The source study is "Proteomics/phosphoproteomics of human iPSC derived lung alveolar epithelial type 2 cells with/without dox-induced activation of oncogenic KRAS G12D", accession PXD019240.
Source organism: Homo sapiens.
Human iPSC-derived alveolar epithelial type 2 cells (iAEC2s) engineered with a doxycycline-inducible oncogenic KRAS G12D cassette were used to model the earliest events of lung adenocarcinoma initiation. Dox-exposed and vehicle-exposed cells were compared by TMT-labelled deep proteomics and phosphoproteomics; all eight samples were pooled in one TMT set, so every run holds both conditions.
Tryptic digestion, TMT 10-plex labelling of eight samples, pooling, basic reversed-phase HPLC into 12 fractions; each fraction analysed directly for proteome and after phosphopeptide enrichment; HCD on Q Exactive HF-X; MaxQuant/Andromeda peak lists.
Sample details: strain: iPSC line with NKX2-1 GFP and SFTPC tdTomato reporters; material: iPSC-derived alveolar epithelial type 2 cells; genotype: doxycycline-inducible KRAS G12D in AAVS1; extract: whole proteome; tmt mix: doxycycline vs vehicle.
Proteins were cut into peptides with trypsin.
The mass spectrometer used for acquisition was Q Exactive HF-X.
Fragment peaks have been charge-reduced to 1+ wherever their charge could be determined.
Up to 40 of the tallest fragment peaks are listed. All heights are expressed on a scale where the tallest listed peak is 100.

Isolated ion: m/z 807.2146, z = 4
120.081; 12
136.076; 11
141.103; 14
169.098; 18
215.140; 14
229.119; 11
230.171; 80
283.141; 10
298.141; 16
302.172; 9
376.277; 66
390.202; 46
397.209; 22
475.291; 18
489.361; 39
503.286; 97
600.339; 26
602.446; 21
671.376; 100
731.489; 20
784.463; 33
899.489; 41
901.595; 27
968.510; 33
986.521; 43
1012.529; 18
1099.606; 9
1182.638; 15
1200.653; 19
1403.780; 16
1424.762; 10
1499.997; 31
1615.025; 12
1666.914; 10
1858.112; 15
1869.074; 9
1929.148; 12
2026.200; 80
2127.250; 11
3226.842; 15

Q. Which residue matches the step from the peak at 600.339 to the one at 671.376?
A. Gap of 71.037 observed, consistent with residue mass 71.037 for alanine (A).

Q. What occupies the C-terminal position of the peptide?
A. K (lysine).

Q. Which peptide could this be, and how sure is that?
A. (+229.16)-C(+57.02)IPALDSLTPANEDQK(+229.16)IGIEIIK(+229.16)
Estimated confidence: near certain, 99%

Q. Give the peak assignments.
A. 376.28 = y1, 489.36 = y2, 602.45 = y3, 731.49 = y4, 901.60 = y6, 1500.00 = y9, 1615.03 = y10, 1858.11 = y12, 1929.15 = y13, 2026.20 = y14, 2127.25 = y15, 390.20 = b1, 503.29 = b2, 600.34 = b3, 671.38 = b4, 784.46 = b5, 899.49 = b6, 986.52 = b7, 1099.61 = b8, 1200.65 = b9, 968.51 = b7-H2O, 1182.64 = b9-H2O, 475.29 = a2, 141.10 = int. PA-CO, 169.10 = int. PA, 215.14 = int. LT, 229.12 = int. LD, 283.14 = int. PAN, 302.17 = int. SLT, 397.21 = int. PALD, 230.17 = tag ion